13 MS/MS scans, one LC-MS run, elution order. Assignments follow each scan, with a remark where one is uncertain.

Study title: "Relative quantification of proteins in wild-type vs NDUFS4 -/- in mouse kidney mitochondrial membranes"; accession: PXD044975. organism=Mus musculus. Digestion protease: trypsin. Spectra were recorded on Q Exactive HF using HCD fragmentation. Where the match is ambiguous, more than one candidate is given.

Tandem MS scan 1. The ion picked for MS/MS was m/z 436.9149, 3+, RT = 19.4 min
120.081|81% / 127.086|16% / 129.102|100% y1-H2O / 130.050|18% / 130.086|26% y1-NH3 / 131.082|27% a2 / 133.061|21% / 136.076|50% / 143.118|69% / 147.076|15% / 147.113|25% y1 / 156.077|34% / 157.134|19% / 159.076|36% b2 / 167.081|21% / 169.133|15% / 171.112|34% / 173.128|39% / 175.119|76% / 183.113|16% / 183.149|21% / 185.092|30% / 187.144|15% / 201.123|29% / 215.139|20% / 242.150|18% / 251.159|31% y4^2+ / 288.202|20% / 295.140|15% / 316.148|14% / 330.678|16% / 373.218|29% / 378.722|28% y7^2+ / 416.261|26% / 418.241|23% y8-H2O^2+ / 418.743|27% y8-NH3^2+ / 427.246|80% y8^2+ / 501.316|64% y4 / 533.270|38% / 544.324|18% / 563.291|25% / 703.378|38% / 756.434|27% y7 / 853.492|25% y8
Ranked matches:
#1 TGPSLPPGTPTRK - moderate, 75%
#2 something unlisted - very weak, 25%

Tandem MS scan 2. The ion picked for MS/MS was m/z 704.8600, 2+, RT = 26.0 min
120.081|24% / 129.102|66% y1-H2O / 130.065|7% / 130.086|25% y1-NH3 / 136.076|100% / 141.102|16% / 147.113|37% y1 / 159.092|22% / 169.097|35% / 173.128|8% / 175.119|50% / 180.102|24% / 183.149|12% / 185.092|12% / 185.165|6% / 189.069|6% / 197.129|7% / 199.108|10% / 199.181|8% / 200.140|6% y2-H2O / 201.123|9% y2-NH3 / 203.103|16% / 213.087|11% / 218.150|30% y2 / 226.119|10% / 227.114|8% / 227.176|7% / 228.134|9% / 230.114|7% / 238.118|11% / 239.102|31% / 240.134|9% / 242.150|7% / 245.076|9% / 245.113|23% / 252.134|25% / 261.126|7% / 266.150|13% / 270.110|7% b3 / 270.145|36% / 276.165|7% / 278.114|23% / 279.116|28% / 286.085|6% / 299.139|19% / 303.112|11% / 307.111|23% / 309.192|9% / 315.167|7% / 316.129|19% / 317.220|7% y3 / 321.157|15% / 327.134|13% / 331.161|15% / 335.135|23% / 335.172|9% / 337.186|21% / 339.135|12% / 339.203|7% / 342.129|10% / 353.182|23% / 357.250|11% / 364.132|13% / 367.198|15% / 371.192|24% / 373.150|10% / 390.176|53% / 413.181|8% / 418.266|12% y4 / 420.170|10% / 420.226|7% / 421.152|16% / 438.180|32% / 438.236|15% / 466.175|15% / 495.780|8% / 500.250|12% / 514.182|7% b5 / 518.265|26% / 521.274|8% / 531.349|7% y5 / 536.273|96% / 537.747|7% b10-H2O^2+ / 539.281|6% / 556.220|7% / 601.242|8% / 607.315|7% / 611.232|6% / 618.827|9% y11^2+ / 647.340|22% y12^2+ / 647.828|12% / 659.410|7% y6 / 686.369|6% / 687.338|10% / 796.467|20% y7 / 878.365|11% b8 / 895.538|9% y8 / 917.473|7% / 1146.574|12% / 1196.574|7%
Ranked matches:
#1 DGPDEVHQLTVAK - strong, 90%
Chemical formula: C60H97N17O22
Mass error: +4.3 ppm
Backbone bonds with an ion: 11 of 12
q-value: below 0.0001
Termini: one end was not made by the enzyme

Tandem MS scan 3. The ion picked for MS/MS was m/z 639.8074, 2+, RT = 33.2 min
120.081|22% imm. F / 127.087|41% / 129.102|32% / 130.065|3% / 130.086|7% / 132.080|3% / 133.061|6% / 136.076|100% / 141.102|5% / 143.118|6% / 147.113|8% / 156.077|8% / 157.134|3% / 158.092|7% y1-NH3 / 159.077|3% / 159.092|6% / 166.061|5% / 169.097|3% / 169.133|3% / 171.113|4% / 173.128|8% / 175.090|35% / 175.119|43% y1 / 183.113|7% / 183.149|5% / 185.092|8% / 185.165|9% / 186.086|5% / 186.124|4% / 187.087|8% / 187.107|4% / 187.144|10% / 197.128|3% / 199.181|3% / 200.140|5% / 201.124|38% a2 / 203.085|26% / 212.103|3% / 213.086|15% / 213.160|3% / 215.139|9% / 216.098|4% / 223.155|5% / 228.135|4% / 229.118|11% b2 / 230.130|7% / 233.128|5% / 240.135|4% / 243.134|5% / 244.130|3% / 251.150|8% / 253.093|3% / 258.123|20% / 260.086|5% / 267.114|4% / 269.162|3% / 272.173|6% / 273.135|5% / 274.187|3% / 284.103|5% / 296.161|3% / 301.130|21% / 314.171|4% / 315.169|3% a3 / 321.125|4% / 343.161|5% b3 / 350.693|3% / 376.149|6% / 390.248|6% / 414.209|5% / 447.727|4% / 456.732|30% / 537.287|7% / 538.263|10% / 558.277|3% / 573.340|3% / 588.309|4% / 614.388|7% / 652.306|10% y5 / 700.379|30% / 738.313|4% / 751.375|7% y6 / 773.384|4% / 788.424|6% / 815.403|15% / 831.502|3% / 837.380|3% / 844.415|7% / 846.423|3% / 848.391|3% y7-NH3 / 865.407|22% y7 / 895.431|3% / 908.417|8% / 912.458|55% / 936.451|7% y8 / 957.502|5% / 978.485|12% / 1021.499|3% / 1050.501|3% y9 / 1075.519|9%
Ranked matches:
#1 DLNANVN(+0.98)SFQR - weak, 60%
#2 DLNANVNSFQ(+0.98)R - very weak, 25%
#3 something unlisted - very weak, 15%
The doubt is over which residue is modified.

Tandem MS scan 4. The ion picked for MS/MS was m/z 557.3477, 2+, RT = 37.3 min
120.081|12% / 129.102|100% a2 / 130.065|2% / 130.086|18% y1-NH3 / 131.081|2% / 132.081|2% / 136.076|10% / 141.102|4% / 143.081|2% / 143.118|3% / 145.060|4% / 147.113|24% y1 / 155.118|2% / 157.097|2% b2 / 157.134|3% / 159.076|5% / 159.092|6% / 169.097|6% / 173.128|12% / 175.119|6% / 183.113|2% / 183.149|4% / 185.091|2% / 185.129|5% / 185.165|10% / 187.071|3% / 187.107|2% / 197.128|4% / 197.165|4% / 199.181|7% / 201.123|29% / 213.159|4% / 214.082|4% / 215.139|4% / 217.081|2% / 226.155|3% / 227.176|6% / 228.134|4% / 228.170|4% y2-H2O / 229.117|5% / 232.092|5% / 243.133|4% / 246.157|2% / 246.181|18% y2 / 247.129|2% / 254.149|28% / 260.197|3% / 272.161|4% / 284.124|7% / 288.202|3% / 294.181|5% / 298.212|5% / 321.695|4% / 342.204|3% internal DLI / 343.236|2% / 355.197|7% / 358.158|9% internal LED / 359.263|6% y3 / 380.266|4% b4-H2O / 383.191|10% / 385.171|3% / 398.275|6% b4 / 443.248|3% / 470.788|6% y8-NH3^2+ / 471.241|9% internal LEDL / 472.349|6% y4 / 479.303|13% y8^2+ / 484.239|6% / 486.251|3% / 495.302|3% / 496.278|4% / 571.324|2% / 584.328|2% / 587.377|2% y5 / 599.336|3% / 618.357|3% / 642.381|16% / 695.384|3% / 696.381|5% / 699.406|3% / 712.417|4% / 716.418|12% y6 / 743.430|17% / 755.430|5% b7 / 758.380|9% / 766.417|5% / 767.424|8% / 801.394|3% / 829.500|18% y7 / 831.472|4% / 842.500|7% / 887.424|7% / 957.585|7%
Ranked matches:
#1 GVKLEDLIVK - very strong, 99%
Chemical formula: C51H92N12O15
Mass error: +0.3 ppm
Backbone bonds with an ion: 8 of 9
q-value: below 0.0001
Termini: one end was not made by the enzyme

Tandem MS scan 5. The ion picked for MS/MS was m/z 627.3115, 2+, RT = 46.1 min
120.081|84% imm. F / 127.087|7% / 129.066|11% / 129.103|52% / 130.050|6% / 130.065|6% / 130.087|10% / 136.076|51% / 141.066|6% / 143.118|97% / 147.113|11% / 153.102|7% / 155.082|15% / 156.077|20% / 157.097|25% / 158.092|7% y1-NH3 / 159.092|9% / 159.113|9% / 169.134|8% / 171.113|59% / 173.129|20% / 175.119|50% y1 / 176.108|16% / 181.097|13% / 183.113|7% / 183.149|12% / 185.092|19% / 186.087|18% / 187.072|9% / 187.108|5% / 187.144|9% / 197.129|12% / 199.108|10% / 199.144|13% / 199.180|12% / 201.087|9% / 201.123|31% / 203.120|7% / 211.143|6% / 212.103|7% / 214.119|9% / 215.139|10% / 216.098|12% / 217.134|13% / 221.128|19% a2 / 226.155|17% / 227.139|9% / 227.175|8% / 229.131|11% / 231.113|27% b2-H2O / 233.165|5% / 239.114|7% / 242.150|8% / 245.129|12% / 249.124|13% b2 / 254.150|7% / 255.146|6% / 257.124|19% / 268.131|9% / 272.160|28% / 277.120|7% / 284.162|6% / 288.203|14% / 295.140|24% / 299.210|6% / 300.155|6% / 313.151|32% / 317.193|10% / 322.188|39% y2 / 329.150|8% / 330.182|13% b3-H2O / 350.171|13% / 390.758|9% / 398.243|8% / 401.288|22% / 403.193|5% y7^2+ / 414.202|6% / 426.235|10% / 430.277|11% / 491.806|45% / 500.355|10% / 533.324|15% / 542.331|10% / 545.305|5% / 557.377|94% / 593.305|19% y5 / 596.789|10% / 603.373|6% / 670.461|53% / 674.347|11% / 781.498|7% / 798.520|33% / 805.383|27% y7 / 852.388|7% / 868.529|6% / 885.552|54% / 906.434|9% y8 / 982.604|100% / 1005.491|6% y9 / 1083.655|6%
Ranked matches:
#1 FTVTPDGVDFR - strong, 90%
Chemical formula: C57H84N14O18
Mass error: -0.3 ppm
Backbone bonds with an ion: 6 of 10
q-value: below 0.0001
Termini: one end was not made by the enzyme

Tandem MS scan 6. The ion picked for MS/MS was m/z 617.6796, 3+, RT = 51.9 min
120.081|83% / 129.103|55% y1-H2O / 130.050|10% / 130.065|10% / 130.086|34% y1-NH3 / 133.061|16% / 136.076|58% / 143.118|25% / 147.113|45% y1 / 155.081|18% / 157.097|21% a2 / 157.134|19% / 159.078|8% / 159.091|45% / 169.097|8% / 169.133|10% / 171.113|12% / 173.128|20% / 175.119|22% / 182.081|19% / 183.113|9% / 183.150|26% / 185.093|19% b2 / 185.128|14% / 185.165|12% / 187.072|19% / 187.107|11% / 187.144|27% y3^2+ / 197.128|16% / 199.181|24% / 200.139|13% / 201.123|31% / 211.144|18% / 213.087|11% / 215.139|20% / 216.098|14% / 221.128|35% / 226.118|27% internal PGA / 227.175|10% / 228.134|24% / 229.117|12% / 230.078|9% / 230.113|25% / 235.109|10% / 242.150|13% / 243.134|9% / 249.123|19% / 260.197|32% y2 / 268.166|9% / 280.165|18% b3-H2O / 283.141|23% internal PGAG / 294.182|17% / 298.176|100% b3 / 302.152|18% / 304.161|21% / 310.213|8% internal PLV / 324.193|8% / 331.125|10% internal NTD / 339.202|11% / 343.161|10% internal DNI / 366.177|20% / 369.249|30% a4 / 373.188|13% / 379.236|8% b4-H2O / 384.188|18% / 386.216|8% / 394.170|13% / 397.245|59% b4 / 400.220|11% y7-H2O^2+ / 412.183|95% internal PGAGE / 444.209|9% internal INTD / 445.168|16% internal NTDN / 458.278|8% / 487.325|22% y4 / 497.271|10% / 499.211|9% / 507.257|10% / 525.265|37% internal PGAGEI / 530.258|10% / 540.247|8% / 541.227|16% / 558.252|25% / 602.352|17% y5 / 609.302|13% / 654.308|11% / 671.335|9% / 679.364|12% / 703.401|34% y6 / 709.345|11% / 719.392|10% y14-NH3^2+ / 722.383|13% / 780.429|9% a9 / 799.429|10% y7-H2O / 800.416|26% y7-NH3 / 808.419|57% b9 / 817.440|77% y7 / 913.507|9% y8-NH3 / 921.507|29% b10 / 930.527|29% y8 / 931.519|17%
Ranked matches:
#1 SPLVPGAGEIINTDNIIK - very strong, 99%
Chemical formula: C82H139N21O27
Mass error: +1.1 ppm
Backbone bonds with an ion: 12 of 17
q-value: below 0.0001
Termini: one end was not made by the enzyme

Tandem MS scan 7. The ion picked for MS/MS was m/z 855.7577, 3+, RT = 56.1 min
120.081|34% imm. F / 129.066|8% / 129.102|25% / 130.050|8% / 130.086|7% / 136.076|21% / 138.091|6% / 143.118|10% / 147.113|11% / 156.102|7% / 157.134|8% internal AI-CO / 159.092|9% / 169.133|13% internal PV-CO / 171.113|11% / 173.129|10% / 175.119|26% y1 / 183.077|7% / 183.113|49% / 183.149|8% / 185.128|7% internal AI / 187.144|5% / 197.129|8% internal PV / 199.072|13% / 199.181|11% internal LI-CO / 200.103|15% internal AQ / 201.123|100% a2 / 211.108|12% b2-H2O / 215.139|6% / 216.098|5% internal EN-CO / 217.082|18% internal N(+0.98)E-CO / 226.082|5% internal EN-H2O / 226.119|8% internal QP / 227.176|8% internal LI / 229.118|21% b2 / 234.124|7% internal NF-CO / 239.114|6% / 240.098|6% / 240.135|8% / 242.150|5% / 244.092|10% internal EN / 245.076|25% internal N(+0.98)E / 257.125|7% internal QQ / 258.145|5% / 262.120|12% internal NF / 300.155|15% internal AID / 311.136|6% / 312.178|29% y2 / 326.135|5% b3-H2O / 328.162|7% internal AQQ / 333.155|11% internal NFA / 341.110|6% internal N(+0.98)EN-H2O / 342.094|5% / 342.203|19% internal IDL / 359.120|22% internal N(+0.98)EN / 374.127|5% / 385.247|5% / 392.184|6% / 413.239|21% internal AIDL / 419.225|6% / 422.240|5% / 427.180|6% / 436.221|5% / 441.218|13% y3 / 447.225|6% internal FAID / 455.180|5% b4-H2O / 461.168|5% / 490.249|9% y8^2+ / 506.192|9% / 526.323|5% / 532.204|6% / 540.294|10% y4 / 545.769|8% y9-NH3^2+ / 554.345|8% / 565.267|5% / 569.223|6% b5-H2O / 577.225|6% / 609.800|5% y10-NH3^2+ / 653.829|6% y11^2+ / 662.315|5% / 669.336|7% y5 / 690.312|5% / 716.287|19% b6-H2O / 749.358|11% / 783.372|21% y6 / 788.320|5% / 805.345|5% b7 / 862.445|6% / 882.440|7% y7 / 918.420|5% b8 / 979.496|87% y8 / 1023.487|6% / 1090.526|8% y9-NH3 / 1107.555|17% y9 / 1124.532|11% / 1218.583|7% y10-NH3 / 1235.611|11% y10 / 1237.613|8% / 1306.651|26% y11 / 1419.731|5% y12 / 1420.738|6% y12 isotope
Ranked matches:
#1 EVN(+0.98)ENFAIDLIAQQPVNEVEHR - strong, 90%
#2 EVNEN(+0.98)FAIDLIAQQPVNEVEHR - very weak, 10%
The doubt is over which residue is modified.
Chemical formula: C111H173N31O39
Mass error: +0.2 ppm
Backbone bonds with an ion: 15 of 21
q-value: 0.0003

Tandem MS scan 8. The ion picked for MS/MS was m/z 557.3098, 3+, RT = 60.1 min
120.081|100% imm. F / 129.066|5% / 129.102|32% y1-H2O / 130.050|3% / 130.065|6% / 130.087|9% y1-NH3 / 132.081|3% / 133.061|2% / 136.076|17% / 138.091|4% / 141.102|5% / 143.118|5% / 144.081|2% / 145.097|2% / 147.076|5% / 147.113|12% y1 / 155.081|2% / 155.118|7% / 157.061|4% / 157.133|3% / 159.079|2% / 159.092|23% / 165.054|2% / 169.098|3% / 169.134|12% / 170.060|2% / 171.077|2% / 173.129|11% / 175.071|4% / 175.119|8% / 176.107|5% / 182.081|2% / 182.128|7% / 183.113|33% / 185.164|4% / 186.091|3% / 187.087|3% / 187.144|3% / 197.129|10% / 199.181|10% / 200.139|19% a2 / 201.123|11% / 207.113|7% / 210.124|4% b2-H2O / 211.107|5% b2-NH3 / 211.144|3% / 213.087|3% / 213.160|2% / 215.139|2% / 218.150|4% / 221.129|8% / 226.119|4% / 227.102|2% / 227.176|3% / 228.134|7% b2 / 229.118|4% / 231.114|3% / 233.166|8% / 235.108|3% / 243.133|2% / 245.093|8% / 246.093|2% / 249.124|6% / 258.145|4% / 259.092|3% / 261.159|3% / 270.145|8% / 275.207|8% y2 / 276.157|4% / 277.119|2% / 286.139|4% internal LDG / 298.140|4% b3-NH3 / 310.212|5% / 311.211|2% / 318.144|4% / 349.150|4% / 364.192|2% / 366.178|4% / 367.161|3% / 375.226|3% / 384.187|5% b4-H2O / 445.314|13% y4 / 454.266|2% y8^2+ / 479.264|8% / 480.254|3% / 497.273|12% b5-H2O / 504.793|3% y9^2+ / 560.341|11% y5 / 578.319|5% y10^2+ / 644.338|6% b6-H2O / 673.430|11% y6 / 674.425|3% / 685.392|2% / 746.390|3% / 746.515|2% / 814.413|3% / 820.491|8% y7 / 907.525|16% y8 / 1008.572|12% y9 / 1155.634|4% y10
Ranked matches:
#1 QVSSIFTSFLDGLKK - very strong, 99%
Chemical formula: C77H124N18O23
Mass error: -0.7 ppm
Backbone bonds with an ion: 10 of 14
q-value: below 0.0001
Termini: one end was not made by the enzyme

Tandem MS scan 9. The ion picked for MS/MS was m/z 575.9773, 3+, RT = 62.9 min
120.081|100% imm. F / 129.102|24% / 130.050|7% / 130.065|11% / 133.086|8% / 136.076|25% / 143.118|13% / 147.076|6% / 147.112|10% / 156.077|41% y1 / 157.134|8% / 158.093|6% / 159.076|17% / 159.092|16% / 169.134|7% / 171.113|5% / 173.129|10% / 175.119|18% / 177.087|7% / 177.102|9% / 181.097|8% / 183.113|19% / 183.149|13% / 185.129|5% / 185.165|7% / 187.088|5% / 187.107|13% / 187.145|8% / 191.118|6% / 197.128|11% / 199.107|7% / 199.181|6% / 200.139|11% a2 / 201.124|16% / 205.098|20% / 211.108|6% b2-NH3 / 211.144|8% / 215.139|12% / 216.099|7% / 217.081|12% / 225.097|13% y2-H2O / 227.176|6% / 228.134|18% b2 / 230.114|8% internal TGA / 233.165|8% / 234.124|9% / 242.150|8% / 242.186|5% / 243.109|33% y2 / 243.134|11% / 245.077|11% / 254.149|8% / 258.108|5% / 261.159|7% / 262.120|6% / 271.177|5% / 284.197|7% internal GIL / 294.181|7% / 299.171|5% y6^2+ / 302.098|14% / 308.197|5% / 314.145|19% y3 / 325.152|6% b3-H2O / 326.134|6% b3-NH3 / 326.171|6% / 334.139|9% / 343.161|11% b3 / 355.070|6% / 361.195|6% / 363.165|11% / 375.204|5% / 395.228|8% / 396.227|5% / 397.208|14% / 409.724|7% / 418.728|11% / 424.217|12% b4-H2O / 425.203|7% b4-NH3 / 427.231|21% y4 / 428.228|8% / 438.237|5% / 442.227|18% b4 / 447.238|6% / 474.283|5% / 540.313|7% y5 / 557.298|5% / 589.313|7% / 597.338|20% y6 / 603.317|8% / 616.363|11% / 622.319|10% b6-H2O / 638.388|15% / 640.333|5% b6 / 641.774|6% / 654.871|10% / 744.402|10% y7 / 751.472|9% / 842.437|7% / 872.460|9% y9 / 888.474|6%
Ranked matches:
#1 QVDVPTLTGAFGILASH - very strong, 99%
Chemical formula: C78H124N20O24
Mass error: +0.2 ppm
Backbone bonds with an ion: 12 of 16
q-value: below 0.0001
Termini: one end was not made by the enzyme

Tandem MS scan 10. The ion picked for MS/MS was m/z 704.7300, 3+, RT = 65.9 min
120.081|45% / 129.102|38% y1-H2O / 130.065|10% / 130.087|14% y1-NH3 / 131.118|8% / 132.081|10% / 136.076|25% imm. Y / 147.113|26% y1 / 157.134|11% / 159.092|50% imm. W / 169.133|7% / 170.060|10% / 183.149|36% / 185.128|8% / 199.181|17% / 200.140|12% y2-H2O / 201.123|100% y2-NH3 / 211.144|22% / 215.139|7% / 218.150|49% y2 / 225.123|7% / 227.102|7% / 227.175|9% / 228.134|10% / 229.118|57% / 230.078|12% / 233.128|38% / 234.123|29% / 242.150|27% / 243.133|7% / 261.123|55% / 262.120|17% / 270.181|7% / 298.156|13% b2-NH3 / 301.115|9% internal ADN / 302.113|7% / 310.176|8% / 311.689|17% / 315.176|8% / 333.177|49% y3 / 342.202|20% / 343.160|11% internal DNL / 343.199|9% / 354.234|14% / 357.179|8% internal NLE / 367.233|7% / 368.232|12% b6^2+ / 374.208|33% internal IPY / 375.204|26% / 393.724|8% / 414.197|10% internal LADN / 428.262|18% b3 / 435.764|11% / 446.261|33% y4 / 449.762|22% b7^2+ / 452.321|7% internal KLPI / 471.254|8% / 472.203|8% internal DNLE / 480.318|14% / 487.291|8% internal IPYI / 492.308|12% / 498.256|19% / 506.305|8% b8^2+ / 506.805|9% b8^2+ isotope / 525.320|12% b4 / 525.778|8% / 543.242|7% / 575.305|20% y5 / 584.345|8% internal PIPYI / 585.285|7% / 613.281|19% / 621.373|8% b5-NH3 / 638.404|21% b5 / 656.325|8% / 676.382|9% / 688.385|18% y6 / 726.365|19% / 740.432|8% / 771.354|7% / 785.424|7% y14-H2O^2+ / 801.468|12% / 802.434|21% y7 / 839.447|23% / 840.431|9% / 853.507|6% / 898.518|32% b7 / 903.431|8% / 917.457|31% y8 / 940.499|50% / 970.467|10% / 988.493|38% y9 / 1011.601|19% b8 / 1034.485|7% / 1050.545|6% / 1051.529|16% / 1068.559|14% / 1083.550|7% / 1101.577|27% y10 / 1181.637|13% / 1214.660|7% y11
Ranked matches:
#1 WKLPIPYILADNLELN(+0.98)AK - very strong, 99%
Chemical formula: C101H158N22O27
Mass error: +0.7 ppm
Backbone bonds with an ion: 15 of 17
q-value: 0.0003

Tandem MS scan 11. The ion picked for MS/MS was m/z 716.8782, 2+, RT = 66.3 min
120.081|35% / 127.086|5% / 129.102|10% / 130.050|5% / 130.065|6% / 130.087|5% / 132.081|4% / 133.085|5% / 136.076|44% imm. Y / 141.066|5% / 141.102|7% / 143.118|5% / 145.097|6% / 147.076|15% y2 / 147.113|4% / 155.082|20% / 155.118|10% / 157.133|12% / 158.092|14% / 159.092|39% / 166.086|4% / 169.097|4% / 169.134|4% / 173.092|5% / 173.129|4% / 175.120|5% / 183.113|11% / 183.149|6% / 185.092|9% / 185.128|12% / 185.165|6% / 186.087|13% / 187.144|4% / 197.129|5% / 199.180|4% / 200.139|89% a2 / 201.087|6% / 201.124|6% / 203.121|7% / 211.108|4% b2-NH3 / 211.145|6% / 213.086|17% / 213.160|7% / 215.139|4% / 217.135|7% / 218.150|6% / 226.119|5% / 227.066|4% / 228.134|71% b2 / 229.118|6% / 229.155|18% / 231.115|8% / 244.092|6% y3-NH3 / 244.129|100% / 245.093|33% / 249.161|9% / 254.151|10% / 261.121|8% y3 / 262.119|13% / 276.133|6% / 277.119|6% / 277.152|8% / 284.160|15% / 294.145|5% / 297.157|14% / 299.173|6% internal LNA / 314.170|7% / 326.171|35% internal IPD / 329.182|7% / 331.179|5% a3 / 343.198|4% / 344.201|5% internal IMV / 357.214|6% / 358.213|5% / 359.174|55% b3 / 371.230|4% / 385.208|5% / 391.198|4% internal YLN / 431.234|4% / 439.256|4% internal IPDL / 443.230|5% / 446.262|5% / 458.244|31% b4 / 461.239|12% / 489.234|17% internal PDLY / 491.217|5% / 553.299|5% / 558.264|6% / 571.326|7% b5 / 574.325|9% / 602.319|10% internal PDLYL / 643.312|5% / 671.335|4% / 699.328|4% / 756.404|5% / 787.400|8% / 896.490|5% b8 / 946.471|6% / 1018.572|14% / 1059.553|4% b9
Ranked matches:
#1 NIMVIPDLYLNAG - very strong, 99%
Chemical formula: C65H105N15O19S
Mass error: -0.9 ppm
Backbone bonds with an ion: 8 of 12
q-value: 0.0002
Termini: one end was not made by the enzyme

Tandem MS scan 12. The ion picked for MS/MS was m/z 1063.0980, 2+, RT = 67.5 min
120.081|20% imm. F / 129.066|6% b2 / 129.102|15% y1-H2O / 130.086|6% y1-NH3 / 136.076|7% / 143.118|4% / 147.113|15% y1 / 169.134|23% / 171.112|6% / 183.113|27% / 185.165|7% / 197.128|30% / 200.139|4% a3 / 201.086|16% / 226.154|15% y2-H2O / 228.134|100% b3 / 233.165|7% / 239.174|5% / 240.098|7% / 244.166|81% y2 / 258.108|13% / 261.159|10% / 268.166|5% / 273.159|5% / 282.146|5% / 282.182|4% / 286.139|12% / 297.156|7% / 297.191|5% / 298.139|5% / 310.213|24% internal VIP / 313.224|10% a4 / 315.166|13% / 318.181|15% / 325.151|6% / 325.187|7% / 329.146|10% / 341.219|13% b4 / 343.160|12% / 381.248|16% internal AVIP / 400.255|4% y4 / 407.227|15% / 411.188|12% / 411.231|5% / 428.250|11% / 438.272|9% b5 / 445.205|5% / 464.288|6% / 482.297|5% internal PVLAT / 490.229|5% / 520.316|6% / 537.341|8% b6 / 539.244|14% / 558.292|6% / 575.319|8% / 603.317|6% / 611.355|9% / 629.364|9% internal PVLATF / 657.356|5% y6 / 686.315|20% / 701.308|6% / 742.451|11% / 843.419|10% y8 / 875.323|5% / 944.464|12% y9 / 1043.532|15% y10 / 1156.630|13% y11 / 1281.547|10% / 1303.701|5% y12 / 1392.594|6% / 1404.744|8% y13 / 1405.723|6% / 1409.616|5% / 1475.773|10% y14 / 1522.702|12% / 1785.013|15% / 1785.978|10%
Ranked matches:
#1 GAVIPVLATFIVTGEEQGVPK - very strong, 99%
Chemical formula: C98H161N23O29
Mass error: -0.8 ppm
Backbone bonds with an ion: 16 of 20
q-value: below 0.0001
Termini: one end was not made by the enzyme

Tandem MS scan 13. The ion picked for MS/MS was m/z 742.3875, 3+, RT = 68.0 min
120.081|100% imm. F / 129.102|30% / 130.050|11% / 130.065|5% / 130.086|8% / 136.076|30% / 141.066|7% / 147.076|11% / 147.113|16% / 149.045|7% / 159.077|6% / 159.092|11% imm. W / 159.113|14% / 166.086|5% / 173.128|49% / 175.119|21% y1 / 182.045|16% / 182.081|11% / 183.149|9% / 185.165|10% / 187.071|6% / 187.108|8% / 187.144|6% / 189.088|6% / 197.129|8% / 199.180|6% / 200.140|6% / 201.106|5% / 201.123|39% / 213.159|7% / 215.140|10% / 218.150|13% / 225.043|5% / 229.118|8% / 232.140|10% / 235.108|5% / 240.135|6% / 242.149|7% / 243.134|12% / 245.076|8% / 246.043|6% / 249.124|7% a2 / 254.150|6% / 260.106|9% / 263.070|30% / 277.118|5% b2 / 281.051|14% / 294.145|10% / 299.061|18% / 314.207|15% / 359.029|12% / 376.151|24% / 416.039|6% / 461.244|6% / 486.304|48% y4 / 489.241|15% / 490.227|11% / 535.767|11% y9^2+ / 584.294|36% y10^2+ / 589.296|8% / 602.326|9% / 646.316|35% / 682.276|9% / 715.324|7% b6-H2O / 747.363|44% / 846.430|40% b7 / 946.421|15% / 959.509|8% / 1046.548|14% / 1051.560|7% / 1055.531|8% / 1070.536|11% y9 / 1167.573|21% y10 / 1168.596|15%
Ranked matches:
#1 EFLDEVIVLPPGEWDPTIR - moderate, 75%
#2 something unlisted - very weak, 25%